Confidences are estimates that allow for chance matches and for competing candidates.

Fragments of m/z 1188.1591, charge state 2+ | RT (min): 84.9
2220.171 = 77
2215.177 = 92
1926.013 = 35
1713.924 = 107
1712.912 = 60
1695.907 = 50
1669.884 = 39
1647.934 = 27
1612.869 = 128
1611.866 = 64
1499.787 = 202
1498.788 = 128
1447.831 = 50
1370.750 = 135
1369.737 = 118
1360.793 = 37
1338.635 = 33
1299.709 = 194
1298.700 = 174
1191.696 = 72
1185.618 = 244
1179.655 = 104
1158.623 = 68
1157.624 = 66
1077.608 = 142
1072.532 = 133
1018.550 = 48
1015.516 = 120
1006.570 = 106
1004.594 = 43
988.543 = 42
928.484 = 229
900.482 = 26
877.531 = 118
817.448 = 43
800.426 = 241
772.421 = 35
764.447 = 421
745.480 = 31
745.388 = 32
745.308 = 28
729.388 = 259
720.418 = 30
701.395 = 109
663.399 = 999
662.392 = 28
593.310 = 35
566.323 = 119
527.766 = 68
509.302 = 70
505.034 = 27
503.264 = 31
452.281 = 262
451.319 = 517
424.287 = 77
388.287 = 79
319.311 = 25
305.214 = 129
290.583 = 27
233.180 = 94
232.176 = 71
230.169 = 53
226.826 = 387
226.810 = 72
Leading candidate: [TMTpro]-FGGYAQSGLLAEITPDK[TMTpro] - 0.99
Mods: a TMTpro tag on the N-terminus and a TMTpro tag on K17; Calculated mass: 2374.3030 Da; Error: +0.3 ppm; Residues whose order the peaks leave open: P15-D16
Fragment annotation: 305.214: cleaved tag | 424.287: a1 | 451.319: y1 | 452.281: b1 | 509.302: b2 | 566.323: b3 | 663.399: y3 | 701.395: a4 | 729.388: b4 | 764.447: y4 | 800.426: b5 | 877.531: y5 | 900.482: a6 | 928.484: b6 | 1006.570: y6 | 1015.516: b7 | 1072.532: b8 | 1077.608: y7 | 1157.624: a9 | 1158.623: a9 iso1 | 1179.655: precursor-NH3(2+) | 1185.618: b9 | 1298.700: b10 | 1299.709: b10 iso1 | 1360.793: y10 | 1369.737: b11 | 1370.750: b11 iso1 | 1447.831: y11 | 1498.788: b12 | 1499.787: b12 iso1 | 1611.866: b13 | 1695.907: b14-NH3 | 1712.912: b14 | 1713.924: b14 iso1

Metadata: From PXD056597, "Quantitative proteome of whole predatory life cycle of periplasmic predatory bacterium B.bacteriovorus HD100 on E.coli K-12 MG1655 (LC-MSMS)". Organism of origin: Bdellovibrio bacteriovorus HD100. Sample conditions: strain: HD100 and K-12 MG1655; material: cell pellet; genotype: wild type; medium: Ca/HEPES buffer. Peptides were produced with trypsin as the protease. Acquisition instrument: Orbitrap Fusion Lumos.